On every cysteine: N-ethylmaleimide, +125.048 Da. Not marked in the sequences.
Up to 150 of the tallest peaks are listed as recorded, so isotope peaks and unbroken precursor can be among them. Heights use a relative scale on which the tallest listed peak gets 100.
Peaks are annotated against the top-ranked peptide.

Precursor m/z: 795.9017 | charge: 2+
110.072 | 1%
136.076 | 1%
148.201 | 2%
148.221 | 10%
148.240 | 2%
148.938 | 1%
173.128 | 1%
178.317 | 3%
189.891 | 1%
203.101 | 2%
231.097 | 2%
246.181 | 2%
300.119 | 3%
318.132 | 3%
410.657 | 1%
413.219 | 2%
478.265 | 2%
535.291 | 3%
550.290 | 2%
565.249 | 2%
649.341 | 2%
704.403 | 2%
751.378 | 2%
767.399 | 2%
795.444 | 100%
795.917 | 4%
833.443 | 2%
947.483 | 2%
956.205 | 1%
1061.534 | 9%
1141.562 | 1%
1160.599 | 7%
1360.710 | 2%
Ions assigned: 1061.534 (y9) | 1160.599 (y10) | 318.132 (b3) | 300.119 (b3-H2O) | 1360.710 (y12) | 231.097 (b2) | 947.483 (y8) | 704.403 (y6) | 833.443 (y7) | 203.101 (a2)
Candidate sequences:
  TESIVNNESSEIIR - 0.99
Error: -0.5 ppm | Bonds covered: 7 of 13 | Neutral mass: 1589.789 Da | Residues whose order the peaks leave open: T1-E2, S9-R14

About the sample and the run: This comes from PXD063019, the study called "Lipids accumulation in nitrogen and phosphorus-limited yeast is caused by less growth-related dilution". Organisms in this study: Yarrowia lipolytica and Rhodotorula toruloides. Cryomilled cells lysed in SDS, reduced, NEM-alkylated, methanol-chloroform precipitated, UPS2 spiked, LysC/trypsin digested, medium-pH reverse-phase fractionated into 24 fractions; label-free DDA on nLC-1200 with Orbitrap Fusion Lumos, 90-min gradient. For digestion, trypsin was used. Peptides were fragmented with HCD.